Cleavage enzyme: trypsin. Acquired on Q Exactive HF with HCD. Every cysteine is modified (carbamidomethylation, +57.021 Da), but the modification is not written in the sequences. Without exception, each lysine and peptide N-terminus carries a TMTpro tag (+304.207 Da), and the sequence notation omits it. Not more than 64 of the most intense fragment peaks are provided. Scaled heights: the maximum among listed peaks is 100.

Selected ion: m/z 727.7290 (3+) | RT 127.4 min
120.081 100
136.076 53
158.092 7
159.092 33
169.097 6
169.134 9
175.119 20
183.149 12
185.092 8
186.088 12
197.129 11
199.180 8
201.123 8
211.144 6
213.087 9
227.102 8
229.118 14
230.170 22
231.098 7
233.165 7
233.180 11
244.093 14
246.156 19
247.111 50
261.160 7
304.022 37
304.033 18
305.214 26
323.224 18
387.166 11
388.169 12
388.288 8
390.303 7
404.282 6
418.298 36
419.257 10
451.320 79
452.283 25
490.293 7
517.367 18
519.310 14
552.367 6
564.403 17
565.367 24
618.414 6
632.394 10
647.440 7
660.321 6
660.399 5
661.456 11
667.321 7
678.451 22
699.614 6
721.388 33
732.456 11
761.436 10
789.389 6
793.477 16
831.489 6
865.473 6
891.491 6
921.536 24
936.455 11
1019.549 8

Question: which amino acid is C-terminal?
Arginine, symbol R.

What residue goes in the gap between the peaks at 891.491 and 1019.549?
Observed 128.058, residue mass 128.059, matched to glutamine (Q).

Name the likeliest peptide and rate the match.
1. LMGDLGQLIFLEWDAR [confident, 99%]

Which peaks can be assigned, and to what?
ion	m/z
y1 +R	175.119
y2 +A	246.156
y6	789.389
y7 +F	936.455
b1 +L	418.298
b4 +MGD	721.388
b6 +LG	891.491
b7 +Q	1019.549
y1-NH3	158.092
a1	390.303
imm F	120.081
imm W	159.092
intact tag	305.214

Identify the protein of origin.
NADH dehydrogenase [ubiquinone] 1 alpha subcomplex subunit 9, mitochondrial (Ndufa9, Q5BK63), residues 96 to 111.

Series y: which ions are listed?
y1, y2, y6 and y7.